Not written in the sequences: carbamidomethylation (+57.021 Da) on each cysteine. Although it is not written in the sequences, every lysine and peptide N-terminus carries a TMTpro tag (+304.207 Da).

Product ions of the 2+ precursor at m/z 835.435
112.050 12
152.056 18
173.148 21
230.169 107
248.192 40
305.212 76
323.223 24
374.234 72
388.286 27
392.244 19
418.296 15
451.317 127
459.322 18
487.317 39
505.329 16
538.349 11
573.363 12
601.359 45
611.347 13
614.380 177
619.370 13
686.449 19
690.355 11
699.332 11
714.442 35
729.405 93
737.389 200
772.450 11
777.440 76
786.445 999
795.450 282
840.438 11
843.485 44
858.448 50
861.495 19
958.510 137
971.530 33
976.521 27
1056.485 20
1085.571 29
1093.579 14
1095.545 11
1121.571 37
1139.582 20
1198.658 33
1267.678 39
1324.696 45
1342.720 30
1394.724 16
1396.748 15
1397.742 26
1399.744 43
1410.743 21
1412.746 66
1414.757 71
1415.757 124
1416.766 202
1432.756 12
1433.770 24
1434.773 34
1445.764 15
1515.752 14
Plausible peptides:
1. S(ph)LNLEDYK 0.98
Mods: phosphorylation on S1 | Theoretical neutral mass: 1668.8621 Da | Intensity explained: 51% | Bonds covered: 7 of 7 | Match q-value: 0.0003 | Observed mass: 1668.855 Da | Residues whose order the peaks leave open: none
Identified fragments:
- p-H3PO4++, 786.45
- y2+, 614.38
- b6-H3PO4+, 958.51
- y1+, 451.32
- y3+, 729.41
- tag ion, 305.21
- y4+, 858.45
- b3-H3PO4+, 601.36
- b5-H3PO4+, 843.49
- b2-H3PO4+, 487.32
- b7-H3PO4+, 1121.57
- b4-H3PO4+, 714.44
- y5+, 971.53
- y7+, 1198.66
- y6+, 1085.57
- b6+, 1056.49
- y4-H2O+, 840.44
- b3+, 699.33

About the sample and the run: Sample details: fraction: 1. Proteins were proteolysed with trypsin. The experiment used HCD for fragmentation.